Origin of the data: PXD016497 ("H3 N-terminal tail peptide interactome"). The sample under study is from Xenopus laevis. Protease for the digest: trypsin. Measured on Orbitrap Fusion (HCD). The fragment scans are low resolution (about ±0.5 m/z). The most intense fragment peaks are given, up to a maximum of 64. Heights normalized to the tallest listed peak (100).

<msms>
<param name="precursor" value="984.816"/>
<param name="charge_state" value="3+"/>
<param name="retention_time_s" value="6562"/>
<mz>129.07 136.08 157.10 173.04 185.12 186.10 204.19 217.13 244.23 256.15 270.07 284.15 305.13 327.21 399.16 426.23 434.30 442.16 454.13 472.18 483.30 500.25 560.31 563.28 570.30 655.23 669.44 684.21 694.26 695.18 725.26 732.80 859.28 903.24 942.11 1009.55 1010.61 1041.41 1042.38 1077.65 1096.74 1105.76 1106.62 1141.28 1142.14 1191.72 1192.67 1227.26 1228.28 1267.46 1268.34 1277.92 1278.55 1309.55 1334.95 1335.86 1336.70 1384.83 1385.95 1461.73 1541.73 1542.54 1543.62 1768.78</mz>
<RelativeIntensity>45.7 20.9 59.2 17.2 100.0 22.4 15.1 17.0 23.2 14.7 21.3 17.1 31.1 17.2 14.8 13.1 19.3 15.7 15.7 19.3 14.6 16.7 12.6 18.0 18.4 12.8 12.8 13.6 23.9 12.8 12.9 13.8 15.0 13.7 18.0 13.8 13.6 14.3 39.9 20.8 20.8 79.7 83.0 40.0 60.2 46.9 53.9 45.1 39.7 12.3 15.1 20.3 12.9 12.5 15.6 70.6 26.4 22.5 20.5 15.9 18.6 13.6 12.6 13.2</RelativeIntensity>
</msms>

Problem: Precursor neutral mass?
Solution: The neutral mass is 2951.426 Da, from (m/z − 1.00728) × 3.

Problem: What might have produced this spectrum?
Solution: ALVDTATAGASLLNLCEKGDAMIMEETGK
Probability: 99%

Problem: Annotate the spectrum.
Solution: 129.07 is y1-H2O | 157.10 is a2 | 185.12 is b2 | 204.19 is y2 | 256.15 is a3 | 284.15 is b3 | 305.13 is y3 | 399.16 is b4 | 434.30 is y4 | 472.18 is a5 | 500.25 is b5 | 563.28 is y5 | 655.23 is y12²⁺ or b7-NH3 | 694.26 is y6 | 695.18 is y6 M+1 | 725.26 is b8-H2O | 1009.55 is y9 | 1041.41 is y19²⁺ | 1105.76 is y21²⁺ | 1141.28 is y22²⁺ | 1191.72 is y23²⁺ | 1227.26 is y24²⁺ | 1277.92 is y25²⁺ | 1309.55 is y12 | 1334.95 is y26²⁺ | 1384.83 is y27²⁺ | 1541.73 is y14 | 1542.54 is y14 M+1 | 1768.78 is y16

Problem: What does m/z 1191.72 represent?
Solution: The m/z 1191.72 peak is y23²⁺, meaning the last 23 residues (TAGASLLNLCEKGDAMIMEETGK), charge 2+.

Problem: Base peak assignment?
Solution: Peak at m/z 185.12, assigned b2: the first 2 residues (AL), charge 1+.

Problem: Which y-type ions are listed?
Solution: y2, y3, y4, y5, y6, y9, y12, y14, y16, y19, y21, y22, y23, y24, y25, y26 and y27.